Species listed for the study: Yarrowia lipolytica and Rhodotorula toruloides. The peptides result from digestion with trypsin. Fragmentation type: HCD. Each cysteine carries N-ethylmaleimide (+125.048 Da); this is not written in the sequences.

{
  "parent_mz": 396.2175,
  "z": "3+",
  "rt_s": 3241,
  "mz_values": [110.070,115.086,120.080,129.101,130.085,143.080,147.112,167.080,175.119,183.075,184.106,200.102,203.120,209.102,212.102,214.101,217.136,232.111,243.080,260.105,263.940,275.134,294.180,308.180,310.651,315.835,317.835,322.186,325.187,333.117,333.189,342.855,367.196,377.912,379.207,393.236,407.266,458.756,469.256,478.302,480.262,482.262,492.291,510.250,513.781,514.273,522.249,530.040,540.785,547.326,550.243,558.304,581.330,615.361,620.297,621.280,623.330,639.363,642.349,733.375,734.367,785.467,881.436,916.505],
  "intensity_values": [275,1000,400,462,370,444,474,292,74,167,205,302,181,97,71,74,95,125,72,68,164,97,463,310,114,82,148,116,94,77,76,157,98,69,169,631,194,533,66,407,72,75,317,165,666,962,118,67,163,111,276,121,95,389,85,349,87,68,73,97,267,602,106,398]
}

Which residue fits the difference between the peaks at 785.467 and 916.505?
The gap is 131.038, which matches methionine (M), residue mass 131.040.

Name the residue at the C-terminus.
Lysine, i.e. K.

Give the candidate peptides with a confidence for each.
AAQMGLHALFK
Probability: 99%

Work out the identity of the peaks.
- a2, 115.086
- y9-NH3^2+, 514.273
- y7^2+, 393.236
- y7, 785.467
- y8^2+, 458.756
- y1, 147.112
- y2, 294.180
- y1-H2O, 129.101
- b2, 143.080
- y4, 478.302
- imm. F, 120.080
- y8, 916.505
- y5, 615.361
- y1-NH3, 130.085
- y5^2+, 308.180
- AQ internal, 200.102
- imm. H, 110.070
- y3, 407.266
- GLHA internal, 379.207
- QM-CO internal, 232.111
- y10^2+, 558.304
- LHA internal, 322.186
- HA internal, 209.102
- QM internal, 260.105
- HALF internal, 469.256

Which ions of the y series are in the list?
y1, y2, y3, y4, y5, y7, y8 and y10.

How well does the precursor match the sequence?
Against the calculated m/z of 396.2182, the error is -1.8 ppm.

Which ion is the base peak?
m/z 115.086 is due to a2, that is, the first 2 residues (AA), charge 1+, minus CO.